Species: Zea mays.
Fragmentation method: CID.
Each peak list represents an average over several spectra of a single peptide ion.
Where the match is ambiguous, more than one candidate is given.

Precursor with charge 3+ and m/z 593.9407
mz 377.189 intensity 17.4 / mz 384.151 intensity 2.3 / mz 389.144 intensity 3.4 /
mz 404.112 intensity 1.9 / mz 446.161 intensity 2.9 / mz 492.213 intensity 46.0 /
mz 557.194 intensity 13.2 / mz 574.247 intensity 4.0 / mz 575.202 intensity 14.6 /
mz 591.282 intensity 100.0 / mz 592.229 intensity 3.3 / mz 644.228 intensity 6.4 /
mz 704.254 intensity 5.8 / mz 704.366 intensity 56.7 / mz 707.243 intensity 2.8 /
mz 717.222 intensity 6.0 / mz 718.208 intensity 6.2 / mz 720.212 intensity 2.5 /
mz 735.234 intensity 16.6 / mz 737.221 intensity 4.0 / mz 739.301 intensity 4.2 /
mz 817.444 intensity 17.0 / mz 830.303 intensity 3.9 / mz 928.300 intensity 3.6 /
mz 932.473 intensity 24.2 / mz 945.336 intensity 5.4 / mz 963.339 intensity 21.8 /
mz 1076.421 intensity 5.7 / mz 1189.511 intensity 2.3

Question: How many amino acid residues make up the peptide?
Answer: It has 15 residues.

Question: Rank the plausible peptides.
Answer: EMANEC[+57.0215]IDLLVDAMR, 99%

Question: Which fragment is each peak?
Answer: 377.189 [y3+] | 492.213 [y4+] | 591.282 [y5+] | 704.366 [y6+] | 817.444 [y7+] | 932.473 [y8+] | 446.161 [b4+] | 575.202 [b5+] | 735.234 [b6+] | 963.339 [b8+] | 1076.421 [b9+] | 1189.511 [b10+] | 574.247 [y5-NH3+] | 557.194 [b5-H2O+] | 717.222 [b6-H2O+] | 718.208 [b6-NH3+] | 830.303 [b7-H2O+] | 945.336 [b8-H2O+] | 707.243 [a6+] | 389.144 [int(C[+57.0215]ID)] | 404.112 [int(NEC[+57.0215])]

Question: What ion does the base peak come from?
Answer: You are looking at y5+ at m/z 591.282, which corresponds to the last 5 residues (VDAMR), charge 1+.

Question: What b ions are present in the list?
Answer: b4, b5, b6, b8, b9 and b10.

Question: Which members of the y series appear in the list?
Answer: y3, y4, y5, y6, y7 and y8.

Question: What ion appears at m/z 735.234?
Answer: At m/z 735.234 the ion is b6+, which denotes the first 6 residues (EMANEC), charge 1+.